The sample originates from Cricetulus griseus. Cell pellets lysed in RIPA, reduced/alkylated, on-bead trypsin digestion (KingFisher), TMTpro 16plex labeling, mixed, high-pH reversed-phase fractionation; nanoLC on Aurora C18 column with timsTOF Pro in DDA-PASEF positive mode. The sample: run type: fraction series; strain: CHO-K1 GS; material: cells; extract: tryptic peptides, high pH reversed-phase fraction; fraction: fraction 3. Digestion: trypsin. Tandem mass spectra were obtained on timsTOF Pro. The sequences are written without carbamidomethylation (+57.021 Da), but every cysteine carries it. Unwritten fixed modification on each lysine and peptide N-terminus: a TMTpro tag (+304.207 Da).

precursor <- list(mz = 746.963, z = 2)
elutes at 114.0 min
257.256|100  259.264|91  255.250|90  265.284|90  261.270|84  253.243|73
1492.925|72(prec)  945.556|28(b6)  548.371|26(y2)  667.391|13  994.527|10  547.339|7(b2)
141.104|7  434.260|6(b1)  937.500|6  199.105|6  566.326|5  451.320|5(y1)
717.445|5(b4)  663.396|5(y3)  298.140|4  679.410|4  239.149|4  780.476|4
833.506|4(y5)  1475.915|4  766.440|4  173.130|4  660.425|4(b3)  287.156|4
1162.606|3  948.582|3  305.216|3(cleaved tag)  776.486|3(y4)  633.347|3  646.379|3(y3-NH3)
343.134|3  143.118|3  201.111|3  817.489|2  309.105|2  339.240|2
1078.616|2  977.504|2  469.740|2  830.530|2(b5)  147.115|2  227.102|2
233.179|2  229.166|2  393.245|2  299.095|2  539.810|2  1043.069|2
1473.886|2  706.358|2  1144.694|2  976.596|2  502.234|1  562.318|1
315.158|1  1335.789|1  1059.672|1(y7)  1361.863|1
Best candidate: EILGLDPK
Match confidence: 90%
Calculated mass: 1491.9158 Da; Bond coverage: 7 of 7; Neutral mass: 1491.911 Da; Residues the ladder does not order: none
Probable co-eluting peptide: FNISNGGPAPEAITDK/3 at m/z 747.08, with b2 566.326, y3 667.391, b3 679.410, b4 766.440, y4 780.476, b6 937.500, b7 994.527